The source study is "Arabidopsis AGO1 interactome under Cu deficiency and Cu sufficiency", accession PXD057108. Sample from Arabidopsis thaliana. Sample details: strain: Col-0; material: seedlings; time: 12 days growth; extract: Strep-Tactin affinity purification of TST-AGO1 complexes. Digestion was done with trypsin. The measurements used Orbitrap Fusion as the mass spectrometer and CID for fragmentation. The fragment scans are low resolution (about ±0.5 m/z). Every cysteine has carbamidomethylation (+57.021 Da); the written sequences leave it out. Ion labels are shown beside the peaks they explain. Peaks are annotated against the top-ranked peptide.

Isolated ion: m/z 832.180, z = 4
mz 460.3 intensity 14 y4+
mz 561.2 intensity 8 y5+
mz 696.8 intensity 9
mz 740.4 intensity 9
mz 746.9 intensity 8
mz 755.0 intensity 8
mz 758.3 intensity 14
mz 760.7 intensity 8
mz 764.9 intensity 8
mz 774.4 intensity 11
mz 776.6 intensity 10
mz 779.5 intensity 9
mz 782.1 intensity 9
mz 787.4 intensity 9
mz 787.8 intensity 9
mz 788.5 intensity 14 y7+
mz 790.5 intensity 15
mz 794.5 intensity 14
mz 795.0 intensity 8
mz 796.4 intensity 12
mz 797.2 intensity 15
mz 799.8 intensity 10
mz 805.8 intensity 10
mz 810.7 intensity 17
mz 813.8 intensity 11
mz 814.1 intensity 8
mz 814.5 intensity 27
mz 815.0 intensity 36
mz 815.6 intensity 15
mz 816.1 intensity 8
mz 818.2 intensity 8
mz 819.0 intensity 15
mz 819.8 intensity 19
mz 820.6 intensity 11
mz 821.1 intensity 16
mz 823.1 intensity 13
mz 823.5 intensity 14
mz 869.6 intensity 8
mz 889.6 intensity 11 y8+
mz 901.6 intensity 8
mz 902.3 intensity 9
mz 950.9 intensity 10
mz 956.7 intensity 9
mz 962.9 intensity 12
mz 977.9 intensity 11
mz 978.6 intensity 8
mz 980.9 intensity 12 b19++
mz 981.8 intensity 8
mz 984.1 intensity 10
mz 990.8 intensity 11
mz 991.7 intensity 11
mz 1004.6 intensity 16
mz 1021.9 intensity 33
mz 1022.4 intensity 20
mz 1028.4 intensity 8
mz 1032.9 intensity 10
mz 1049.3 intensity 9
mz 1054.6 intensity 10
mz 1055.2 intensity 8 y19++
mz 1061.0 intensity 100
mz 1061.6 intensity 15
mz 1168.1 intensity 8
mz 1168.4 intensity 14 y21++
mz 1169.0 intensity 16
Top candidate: NSLKESSASSPELATEESISEFLTQVTTLVK (90%)
Modifications: none
Calculated mass: 3324.6824 Da
Matched intensity: 9%
Bond coverage: 7 of 30
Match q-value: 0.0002
Residues whose order the peaks leave open: N1-S10, P11-E12, L13-I19, S20-L23, Q25-V26, T28-K31